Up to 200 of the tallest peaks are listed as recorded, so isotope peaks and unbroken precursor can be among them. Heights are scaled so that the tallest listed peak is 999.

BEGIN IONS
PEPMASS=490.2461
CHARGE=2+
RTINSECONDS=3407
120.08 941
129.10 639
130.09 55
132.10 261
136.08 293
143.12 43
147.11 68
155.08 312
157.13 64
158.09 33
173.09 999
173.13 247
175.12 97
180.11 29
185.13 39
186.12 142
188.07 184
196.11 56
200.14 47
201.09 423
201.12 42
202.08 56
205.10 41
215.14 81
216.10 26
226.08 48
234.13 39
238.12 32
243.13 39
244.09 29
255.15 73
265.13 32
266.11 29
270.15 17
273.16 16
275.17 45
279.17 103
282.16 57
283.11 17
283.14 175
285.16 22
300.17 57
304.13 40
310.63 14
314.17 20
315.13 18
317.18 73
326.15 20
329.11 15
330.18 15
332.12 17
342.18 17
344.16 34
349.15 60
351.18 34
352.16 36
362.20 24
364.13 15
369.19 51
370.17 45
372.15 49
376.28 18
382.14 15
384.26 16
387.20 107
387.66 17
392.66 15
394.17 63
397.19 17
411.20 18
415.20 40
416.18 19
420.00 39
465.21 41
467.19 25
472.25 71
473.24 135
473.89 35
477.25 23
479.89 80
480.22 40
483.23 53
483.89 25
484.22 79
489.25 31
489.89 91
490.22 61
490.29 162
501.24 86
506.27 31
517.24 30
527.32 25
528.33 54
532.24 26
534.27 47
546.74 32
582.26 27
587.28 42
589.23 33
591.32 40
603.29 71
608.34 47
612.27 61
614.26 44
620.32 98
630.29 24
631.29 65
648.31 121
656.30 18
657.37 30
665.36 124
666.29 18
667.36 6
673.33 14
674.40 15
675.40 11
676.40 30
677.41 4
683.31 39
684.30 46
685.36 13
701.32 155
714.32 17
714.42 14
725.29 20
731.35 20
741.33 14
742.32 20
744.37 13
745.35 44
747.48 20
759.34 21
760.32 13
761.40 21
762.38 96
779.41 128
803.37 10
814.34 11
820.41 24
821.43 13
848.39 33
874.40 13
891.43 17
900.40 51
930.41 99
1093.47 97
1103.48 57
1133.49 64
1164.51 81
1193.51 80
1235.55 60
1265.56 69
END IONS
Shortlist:
1. AENGKSNFL | 99%
Formula: C42H66N12O15; Calculated monoisotopic mass: 978.4771 Da; Explained intensity: 37%; Bonds covered: 6 of 8; From protein: Beta-2-microglobulin (B2M, P61769); Stretches of unproven order: A1-E2, K5-S6
Peak labels: 120.08 [imm F], 132.10 [y1], 173.09 [a2], 201.09 [b2], 255.15 [internal-GKS-H2O], 273.16 [internal-GKS], 279.17 [y2], 300.17 [internal-NGK], 315.13 [b3], 330.18 [internal-KSN], 344.16 [a4], 349.15 [internal-SNF], 372.15 [b4], 387.20 [internal-NGKS], 477.25 [internal-KSNF], 587.28 [b6], 591.32 [y5-NH3], 608.34 [y5], 665.36 [y6], 673.33 [a7], 683.31 [b7-H2O], 684.30 [b7-NH3], 701.32 [b7], 761.40 [y7-H2O], 762.38 [y7-NH3], 779.41 [y7], 848.39 [b8], 891.43 [y8-NH3]

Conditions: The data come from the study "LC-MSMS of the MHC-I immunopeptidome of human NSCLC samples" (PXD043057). Species of origin: Homo sapiens. Sample conditions: material: lung tumor tissue; clinical group: non-small cell lung carcinoma; extract: MHC class I immunoprecipitation (W6/32), eluted peptides. No protease was added before measurement. Instrument used: orbitrap.